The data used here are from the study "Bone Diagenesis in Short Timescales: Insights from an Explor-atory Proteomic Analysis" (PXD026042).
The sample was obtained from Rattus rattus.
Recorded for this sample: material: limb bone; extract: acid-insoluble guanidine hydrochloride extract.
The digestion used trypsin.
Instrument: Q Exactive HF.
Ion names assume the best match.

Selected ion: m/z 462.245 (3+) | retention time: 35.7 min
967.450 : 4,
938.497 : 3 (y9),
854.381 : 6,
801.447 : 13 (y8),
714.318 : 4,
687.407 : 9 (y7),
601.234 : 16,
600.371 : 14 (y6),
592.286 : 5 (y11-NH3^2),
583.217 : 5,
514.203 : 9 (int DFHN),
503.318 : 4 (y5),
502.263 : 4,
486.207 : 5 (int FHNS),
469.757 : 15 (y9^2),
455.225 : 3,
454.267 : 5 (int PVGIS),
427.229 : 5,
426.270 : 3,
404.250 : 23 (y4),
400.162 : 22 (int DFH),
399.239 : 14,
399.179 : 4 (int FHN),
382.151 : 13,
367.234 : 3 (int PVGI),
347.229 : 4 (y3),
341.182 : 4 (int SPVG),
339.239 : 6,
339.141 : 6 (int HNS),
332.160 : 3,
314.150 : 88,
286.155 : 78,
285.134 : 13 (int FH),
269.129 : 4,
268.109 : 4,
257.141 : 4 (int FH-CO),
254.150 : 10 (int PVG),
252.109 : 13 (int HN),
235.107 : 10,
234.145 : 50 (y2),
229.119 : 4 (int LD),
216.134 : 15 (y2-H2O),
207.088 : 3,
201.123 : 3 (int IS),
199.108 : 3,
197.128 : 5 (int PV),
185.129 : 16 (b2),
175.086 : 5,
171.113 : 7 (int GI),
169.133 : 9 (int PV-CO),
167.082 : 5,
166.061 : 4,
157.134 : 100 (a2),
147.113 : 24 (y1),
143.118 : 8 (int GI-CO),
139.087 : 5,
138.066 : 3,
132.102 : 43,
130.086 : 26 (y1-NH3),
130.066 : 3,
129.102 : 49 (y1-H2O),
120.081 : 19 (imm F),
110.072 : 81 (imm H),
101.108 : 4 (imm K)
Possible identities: {"ALDFHNSPVGISK": "high, 99%"}
Modifications: none
Elemental formula: C62H97N17O19
Monoisotopic mass: 1383.7147 Da
Explained intensity: 64%
Cleavages seen: 10 of 12
Residues whose order the peaks leave open: A1-L2, D3-F4